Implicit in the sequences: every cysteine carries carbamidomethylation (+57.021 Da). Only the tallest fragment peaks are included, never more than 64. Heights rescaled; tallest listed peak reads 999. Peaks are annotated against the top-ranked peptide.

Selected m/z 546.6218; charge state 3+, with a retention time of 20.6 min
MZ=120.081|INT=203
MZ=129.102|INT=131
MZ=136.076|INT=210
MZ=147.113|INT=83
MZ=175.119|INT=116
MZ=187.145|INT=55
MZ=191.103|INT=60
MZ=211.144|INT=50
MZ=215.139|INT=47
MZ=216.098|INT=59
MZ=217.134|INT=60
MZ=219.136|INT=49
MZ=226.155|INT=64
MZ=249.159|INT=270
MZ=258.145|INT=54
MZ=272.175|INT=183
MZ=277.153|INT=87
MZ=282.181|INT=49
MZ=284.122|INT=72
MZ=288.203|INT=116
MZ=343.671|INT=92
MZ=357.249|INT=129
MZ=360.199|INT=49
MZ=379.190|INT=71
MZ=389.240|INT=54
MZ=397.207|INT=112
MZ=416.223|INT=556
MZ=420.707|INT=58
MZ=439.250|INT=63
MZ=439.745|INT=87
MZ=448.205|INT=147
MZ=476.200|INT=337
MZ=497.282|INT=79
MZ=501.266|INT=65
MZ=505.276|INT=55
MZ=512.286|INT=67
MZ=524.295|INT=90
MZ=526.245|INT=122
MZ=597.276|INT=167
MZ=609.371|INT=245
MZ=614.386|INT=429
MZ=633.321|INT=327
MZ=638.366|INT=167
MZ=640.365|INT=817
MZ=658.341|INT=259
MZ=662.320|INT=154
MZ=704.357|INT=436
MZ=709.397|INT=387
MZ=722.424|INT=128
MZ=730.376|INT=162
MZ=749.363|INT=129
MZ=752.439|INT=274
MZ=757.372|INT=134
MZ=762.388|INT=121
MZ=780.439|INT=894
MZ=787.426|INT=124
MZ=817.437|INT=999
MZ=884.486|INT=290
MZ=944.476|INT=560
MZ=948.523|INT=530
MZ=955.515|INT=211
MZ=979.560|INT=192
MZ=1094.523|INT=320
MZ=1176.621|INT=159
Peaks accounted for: 191.103 is y2 +TA, 638.366 is b6, 709.397 is b7 +A, 780.439 is b8 +A, 439.250 is b9²⁺ +P, 948.523 is b10 +A, 524.295 is b11²⁺ +V, 1176.621 is b12 +E, 215.139 is a2, 752.439 is a8
Interpretation: IERPAAAAPAVEEAATA, probability 0.99
Molecular formula: C70H116N20O25 | Explained intensity: 21% | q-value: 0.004 | Protein match: Small ribosomal subunit protein eS1 (CHLREDRAFT_168484, A8HS48) | Protein's organism: Chlamydomonas reinhardtii | Neutral mass: 1636.844 Da | Order taken from the database: I1-A6, E13-A15, T16-A17

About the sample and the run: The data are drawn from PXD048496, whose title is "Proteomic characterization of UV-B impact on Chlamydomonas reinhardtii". The origin of the sample is Chlamydomonas reinhardtii. The sample: material: cells, membrane-enriched pellet; treatment: control (UV-B blocked); time: 16 h; medium: High Salt Medium. Protease used: trypsin. MS/MS acquired on Q Exactive HF.